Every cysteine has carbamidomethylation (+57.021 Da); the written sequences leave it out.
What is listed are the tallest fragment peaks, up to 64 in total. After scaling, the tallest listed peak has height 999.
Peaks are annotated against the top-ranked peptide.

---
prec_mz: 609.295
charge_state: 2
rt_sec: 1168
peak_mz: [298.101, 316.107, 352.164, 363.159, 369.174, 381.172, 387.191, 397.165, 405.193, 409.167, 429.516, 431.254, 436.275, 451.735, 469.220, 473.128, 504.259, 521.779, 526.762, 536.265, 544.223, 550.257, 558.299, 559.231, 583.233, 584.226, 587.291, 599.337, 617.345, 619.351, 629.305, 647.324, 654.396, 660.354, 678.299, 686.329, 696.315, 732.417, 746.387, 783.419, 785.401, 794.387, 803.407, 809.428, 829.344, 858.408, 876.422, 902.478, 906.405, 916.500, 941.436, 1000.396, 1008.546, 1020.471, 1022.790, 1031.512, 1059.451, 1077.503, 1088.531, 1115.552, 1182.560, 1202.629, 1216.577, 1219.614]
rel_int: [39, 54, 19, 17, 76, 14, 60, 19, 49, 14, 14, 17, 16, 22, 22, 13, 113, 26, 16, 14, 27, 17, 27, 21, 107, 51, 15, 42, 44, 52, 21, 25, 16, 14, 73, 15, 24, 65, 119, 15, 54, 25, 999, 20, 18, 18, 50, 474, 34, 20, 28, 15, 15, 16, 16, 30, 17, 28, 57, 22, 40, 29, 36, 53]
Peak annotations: 405.193 y3 +EEK, 504.259 y4 +V, 617.345 y5 +L, 746.387 y6 +E, 803.407 y7 +G, 902.478 y8 +V, 451.735 y8 2+, 1031.512 y9 +E, 1088.531 y10 +G, 316.107 b3 +EGE, 599.337 y5-H2O, 785.401 y7-H2O, 536.265 y10-NH3 2+, 298.101 b3-H2O, 397.165 b4-H2O, 583.233 b6-H2O, 696.315 b7-H2O
Sequences that fit:
1) EGEVGELVEEK	0.99
Molecular formula: C51H84N12O22; Calculated monoisotopic mass: 1216.5823 Da; Share of listed intensity explained: 64%; Cleavages seen: 8 of 10; From protein: Conserved oligomeric Golgi complex subunit 2 (PDIGIT_LOCUS2567, A0A9W4U5S8); Residues: 132-142; Organism: Periconia digitata; Neutral mass: 1216.575 Da

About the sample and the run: The sample was prepared from Periconia digitata. Digestion protease: trypsin. Mass spectrometer used: timsTOF Pro.